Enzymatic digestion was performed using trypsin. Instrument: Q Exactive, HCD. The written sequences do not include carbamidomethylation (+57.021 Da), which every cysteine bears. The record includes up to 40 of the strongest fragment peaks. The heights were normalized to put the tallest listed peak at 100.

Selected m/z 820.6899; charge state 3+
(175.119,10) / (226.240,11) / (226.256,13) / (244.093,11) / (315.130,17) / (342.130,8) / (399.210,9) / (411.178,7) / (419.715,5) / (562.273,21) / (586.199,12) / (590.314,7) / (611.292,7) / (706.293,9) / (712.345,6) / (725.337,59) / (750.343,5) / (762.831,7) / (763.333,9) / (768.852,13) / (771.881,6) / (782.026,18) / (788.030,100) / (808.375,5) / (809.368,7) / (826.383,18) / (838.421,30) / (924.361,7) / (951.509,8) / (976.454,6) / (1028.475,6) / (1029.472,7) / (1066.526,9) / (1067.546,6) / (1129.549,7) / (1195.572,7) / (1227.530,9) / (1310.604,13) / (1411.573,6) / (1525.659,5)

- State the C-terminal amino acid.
  Arginine [R].

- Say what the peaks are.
  * 175.119 = y1
* 399.210 = y3
* 562.273 = y4
* 725.337 = y5
* 838.421 = y6
* 419.715 = y6^2+
* 951.509 = y7
* 1066.526 = y8
* 1195.572 = y9
* 1310.604 = y10
* 768.852 = y12^2+
* 976.454 = y16^2+
* 924.361 = b8
* 411.178 = b4-H3PO4
* 611.292 = b6-H3PO4
* 712.345 = b7-H3PO4
* 826.383 = b8-H3PO4
* 1411.573 = b13-H3PO4
* 706.293 = b13-H3PO4^2+
* 762.831 = b14-H3PO4^2+
* 788.030 = parent-H3PO4^3+
* 342.130 = int. PED
* 586.199 = int. PEDED
* 763.333 = b14-H3PO4^2+ M+1

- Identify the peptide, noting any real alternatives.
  {"GS[Phospho]FHTVTNPEDEDLIYYSHR": "95%"}

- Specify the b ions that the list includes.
  b8.

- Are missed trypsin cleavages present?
  Missed cleavages: none.

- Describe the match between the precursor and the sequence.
  Calculated m/z: 820.6883; error: +1.9 ppm.

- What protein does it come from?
  Splicing factor 3A subunit (MUK11.18, Q9FMC4), residues 306 to 325; the same sequence is also encoded elsewhere (other genes: 3).